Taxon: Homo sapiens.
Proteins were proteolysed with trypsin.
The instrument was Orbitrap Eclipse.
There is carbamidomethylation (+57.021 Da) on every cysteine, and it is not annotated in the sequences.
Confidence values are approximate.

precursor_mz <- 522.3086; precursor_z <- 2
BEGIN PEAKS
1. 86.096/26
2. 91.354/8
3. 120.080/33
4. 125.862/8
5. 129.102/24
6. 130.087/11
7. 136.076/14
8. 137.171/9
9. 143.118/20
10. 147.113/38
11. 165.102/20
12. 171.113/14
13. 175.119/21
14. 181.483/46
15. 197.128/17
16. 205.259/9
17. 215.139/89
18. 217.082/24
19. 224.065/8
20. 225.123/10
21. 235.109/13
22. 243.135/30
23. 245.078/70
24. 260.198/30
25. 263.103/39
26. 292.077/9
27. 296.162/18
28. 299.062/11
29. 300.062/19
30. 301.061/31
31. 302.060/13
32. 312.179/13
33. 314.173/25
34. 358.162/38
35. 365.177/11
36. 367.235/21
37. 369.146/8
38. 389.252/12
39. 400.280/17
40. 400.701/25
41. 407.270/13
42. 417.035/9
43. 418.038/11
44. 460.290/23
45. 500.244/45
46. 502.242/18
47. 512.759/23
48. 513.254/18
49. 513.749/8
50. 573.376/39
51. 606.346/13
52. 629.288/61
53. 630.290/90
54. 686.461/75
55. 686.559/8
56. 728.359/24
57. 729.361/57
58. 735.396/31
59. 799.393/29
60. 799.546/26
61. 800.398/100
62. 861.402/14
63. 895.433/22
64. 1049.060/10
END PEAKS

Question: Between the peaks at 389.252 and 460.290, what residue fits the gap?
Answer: The residue mass of alanine (A) is 71.037, which matches the gap of 71.038.

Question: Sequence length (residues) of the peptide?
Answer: Its length is 9 residues.

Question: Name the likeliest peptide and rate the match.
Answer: DEILLANKK - very strong, 99%

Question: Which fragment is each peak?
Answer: y1 +K = 147.113 | y3 +NK = 389.252 | y4 +A = 460.290 | y5 +L = 573.376 | y6 +L = 686.461 | y7 +I = 799.546 | y7^2 = 400.280 | b2 +DE = 245.078 | b3 +I = 358.162 | y1-18 = 129.102 | y1-17 = 130.087 | a2 = 217.082 | L/I immonium = 86.096
Likely interfering peptide: ELAVEGMHR (2+), giving y1 = 175.119 | b2 = 243.135 | y2 = 312.179 | b3 = 314.173 | y4 = 500.244 | y5 = 629.288 | y6 = 728.359 | y7 = 799.393